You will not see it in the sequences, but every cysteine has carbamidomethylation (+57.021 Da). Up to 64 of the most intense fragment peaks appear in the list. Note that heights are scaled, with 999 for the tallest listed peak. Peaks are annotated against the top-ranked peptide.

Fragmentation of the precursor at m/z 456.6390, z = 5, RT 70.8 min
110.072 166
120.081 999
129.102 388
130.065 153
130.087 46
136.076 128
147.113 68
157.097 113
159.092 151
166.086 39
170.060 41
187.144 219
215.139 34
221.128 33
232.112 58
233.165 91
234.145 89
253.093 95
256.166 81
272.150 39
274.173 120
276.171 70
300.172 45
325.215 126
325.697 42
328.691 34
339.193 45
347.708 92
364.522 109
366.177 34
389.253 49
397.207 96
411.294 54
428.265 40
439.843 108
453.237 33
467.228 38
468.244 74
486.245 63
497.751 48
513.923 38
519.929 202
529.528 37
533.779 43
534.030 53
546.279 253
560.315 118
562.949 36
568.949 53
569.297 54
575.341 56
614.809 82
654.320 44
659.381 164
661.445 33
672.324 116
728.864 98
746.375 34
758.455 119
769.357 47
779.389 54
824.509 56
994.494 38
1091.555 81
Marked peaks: 147.113 [y1 +K], 234.145 [y2 +S], 397.207 [y3 +Y], 468.244 [y4 +A], 654.320 [y5 +W], 769.357 [y6 +D], 994.494 [y8 +PK], 497.751 [y8^2+], 1091.555 [y9 +P], 546.279 [y9^2+], 364.522 [y9^3+], 614.809 [y10^2+ +H], 672.324 [y11^2+ +D], 728.864 [y12^2+ +L], 486.245 [y12^3+], 779.389 [y13^2+ +T], 519.929 [y13^3+], 568.949 [y14^3+ +F], 276.171 [b2 +FK], 389.253 [b3 +L], 575.341 [b4 +W], 129.102 [y1-H2O], 130.087 [y1-NH3], 453.237 [parent-NH3^5+], 187.144 [internal TL-CO], 215.139 [internal TL], 253.093 [internal DH], 300.172 [internal LW], 366.177 [internal LDH], 428.265 [internal KLW], 467.228 [internal TLDH], 110.072 [immonium H], 120.081 [immonium F], 136.076 [immonium Y], 159.092 [immonium W]
Suggested sequence: FKLWFTLDHPPKDWAYSK
How sure: 99%
Modifications: none | Explained intensity: 67% | Source protein: NADH-cytochrome b5 reductase 1 (CYB5R1, Q9UHQ9) | Residues: 237-254 | Species: Homo sapiens | Precursor neutral mass: 2278.159 Da | Residues whose order the peaks leave open: F1-K2, P11-K12

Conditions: The sample was sourced from Homo sapiens. This is a methods study that refines preparation of the anti-K-GG (di-glycine remnant) antibody for routine enrichment and quantification of ubiquitination sites. Triple-SILAC Jurkat cells were left untreated or treated with the proteasome inhibitor MG132 or the deubiquitinase inhibitor PR-619, K-GG enriched and fractionated by basic reversed-phase chromatography. Separate runs titrate the protein input amount and the amount of crosslinked antibody. Digested with trypsin. MS/MS fragmentation: HCD.